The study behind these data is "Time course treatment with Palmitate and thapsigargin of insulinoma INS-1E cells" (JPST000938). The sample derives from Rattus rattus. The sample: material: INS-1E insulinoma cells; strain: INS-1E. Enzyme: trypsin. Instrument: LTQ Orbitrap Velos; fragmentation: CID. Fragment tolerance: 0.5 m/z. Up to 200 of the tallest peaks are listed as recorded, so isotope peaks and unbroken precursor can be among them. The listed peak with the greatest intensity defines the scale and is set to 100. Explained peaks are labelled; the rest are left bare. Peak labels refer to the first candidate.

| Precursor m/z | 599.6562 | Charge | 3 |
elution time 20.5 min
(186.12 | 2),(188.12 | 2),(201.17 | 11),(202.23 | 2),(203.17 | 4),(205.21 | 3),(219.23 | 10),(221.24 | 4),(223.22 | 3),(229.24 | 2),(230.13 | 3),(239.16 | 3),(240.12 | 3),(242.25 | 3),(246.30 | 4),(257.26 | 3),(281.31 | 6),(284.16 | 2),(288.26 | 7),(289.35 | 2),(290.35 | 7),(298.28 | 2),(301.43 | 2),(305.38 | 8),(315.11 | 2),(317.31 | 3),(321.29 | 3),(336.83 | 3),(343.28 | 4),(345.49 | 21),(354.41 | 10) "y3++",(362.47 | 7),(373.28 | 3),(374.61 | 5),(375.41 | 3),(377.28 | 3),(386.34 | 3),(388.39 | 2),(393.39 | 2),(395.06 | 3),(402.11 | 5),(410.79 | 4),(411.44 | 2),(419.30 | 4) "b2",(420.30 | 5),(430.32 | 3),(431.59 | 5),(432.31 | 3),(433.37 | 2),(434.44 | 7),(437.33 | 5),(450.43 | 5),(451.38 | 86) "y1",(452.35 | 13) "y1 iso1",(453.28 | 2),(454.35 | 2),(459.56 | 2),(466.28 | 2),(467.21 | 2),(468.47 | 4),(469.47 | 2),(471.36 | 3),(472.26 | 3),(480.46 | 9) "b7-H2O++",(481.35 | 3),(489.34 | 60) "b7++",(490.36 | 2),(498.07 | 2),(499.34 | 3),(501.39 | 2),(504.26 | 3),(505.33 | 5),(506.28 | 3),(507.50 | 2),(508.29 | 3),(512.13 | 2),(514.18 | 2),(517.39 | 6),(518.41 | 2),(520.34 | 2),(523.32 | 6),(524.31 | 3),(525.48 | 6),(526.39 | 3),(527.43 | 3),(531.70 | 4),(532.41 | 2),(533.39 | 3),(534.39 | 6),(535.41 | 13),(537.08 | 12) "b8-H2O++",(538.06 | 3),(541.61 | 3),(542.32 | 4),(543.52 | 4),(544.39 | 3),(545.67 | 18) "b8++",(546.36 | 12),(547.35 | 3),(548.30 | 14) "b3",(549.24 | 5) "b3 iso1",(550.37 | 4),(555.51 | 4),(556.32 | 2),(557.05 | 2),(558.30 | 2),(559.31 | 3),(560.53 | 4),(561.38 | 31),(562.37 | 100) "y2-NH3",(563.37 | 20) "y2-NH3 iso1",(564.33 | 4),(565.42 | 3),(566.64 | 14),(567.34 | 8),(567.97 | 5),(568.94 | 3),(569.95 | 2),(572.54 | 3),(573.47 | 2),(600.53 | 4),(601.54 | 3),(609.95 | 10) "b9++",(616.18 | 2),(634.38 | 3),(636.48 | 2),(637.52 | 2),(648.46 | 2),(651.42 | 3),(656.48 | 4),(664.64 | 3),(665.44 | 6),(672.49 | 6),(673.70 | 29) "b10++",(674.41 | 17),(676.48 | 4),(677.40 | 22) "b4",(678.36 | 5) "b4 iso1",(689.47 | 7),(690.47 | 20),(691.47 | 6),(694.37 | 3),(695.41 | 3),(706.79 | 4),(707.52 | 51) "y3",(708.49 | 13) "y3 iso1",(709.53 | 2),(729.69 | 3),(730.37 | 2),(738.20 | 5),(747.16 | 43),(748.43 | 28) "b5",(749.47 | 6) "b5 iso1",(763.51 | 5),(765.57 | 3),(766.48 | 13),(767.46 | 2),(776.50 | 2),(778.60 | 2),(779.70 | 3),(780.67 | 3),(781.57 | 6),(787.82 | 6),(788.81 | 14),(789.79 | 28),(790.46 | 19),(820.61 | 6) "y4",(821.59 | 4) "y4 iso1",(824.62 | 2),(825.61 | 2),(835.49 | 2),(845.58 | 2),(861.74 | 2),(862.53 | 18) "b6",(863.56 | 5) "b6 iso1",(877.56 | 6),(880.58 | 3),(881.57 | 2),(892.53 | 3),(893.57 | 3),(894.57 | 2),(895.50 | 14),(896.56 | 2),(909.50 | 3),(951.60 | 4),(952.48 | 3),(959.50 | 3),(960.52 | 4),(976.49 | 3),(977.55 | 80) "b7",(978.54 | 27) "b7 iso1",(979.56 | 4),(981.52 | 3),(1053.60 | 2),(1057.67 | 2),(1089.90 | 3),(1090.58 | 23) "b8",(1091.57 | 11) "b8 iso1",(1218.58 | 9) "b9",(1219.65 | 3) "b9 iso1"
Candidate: [iTRAQ8plex]-GGEEANDLQQK[iTRAQ8plex] (confident)
PTMs: an iTRAQ 8-plex tag on the N-terminus and an iTRAQ 8-plex tag on K11; Calculated monoisotopic mass: 1795.9526 Da; Matched intensity: 47%